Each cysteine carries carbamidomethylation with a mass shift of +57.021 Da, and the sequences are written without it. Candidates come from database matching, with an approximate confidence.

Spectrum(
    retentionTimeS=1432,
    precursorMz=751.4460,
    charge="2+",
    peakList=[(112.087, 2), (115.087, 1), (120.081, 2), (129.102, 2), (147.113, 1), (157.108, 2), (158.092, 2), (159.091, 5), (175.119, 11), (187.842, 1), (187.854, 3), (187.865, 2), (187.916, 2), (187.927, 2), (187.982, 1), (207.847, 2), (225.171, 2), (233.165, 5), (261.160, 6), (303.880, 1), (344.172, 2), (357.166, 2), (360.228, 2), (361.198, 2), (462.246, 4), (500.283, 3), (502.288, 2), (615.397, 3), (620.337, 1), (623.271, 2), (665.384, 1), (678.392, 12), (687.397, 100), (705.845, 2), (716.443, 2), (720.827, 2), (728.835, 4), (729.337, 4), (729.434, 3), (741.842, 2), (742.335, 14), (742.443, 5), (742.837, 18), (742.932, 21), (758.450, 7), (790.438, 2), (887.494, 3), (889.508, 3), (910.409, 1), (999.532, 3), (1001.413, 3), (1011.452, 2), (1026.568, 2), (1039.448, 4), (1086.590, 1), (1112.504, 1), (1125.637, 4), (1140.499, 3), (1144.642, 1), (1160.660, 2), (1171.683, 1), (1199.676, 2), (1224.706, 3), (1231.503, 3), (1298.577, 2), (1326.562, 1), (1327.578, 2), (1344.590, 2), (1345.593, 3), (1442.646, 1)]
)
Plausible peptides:
* FIVVREPSGTLRK, secure
Mods: none | Theoretical neutral mass: 1500.8776 Da | Mass error: -0.1 ppm | Cleavages seen: 7 of 12 | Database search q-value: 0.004 | Source protein: Small ribosomal subunit protein mS22 (MRPS22, P82650) | Protein positions: 171-183 | Observed mass: 1500.877 Da | Order not fixed by the main ion series: F1-I2, V4-R5, P7-T10
Explained peaks: 147.11 (y1+ +K); 758.45 (y7+); 887.49 (y8+ +E); 261.16 (b2+ +FI); 360.23 (b3+ +V); 615.40 (b5+ +VR); 1086.59 (b10+); 1199.68 (b11+ +L); 678.39 (b12++ +R); 129.10 (y1-H2O+); 1026.57 (y9-NH3+); 1125.64 (y10-NH3+); 1224.71 (y11-NH3+); 233.17 (a2+); 1171.68 (a11+); 742.44 (p-H2O++); 742.93 (p-NH3++); 112.09 (Imm-R-NH3); 120.08 (Imm-F)
Looks chimeric with: VLQATVVAVGSGSKGK/2 at m/z 750.94, with 620.34 (y7+); 790.44 (y9+); 889.51 (y10+); 1160.66 (y13+)

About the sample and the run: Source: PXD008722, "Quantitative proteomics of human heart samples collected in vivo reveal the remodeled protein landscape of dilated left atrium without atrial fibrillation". Material from Homo sapiens was analysed. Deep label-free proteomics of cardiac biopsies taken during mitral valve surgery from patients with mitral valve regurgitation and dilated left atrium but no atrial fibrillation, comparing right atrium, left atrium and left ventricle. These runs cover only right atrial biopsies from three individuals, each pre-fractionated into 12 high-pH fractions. Recorded for this sample: material: right atrium biopsy; clinical group: mitral valve regurgitation; fraction: 6. For digestion, trypsin was used. The mass spectrometer used was Q Exactive, with HCD as the fragmentation method.